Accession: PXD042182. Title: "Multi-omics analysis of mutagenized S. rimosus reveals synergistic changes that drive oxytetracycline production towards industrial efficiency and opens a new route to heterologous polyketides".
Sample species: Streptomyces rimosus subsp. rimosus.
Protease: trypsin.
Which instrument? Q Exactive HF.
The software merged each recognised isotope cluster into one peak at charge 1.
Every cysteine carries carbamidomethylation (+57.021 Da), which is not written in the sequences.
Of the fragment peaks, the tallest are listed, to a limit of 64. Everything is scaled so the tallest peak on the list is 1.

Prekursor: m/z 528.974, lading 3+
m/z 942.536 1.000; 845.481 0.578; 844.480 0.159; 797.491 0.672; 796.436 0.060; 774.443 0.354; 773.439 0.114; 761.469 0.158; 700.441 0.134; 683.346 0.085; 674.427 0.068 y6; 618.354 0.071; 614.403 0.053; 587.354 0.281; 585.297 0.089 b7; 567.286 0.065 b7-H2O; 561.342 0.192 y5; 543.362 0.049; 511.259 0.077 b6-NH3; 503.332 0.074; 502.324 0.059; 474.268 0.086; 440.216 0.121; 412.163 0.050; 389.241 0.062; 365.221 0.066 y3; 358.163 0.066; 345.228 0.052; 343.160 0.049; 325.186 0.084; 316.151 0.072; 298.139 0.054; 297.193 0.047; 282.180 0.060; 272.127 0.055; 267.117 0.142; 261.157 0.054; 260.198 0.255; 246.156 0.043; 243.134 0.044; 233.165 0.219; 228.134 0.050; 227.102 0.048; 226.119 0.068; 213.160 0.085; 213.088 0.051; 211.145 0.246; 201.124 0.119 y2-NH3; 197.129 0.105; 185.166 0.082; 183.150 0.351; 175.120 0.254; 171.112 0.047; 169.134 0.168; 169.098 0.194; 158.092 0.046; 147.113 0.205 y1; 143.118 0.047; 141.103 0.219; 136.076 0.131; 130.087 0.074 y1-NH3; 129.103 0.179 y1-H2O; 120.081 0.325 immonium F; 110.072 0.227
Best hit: QATVAGGVGAVLPVFAK
P(correct): 90%
Other possibilities: none in contention
PTMs: none
Chemical formula: C73H121N19O20
Theoretical neutral mass: 1583.9035 Da
Cleavages seen: 5 of 16
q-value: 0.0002
Protein: (S)-3-amino-2-methylpropionate transaminase (gabT, A0ABY3YZA6)
Protein's organism: Streptomyces rimosus
Observed mass: 1583.900 Da